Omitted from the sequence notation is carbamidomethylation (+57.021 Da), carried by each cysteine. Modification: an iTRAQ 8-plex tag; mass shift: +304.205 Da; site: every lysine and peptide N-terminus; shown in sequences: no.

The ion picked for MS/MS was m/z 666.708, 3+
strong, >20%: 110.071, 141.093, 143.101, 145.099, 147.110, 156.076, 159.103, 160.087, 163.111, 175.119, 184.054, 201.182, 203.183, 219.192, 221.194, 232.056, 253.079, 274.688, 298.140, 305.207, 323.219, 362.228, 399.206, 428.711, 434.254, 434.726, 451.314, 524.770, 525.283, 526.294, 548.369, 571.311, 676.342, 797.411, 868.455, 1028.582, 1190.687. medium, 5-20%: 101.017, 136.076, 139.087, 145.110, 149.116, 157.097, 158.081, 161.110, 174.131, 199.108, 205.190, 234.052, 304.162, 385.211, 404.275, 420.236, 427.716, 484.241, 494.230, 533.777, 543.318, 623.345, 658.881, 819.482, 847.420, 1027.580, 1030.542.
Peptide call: EHPEAPTLGDVPK, probability 0.99
Formula: C75[13C]14H144N22[15N]2O27
Monoisotopic mass: 1997.1043 Da
Backbone bonds with an ion: 9 of 12
From protein: Sodium-calcium exchanger 1 isoform 1 (C7M84_012509, A0A3R7Q5S5)
Species: Penaeus vannamei
Neutral mass: 1997.102 Da
Cleavage: one end was not made by the enzyme
Peak labels:
mz,ion
110.071,immonium H
274.688,y(2) 2+
298.140,int PEA
399.206,b(4) 2+
434.254,b(1)
434.726,b(5) 2+
451.314,y(1)
484.241,int PTLGD
524.770,b(7)-H2O 2+
533.777,b(7) 2+
543.318,a(2)
548.369,y(2)
571.311,b(2)
676.342,b(10) 2+
797.411,b(4)
819.482,y(5)
868.455,b(5)

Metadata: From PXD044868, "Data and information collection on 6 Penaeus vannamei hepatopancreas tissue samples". The sample was obtained from Penaeus vannamei. Conditions of this sample: material: hepatopancreas; treatment: white spot syndrome virus infection; time: 12 h post infection. The protease used was trypsin. Instrument = Q Exactive HF.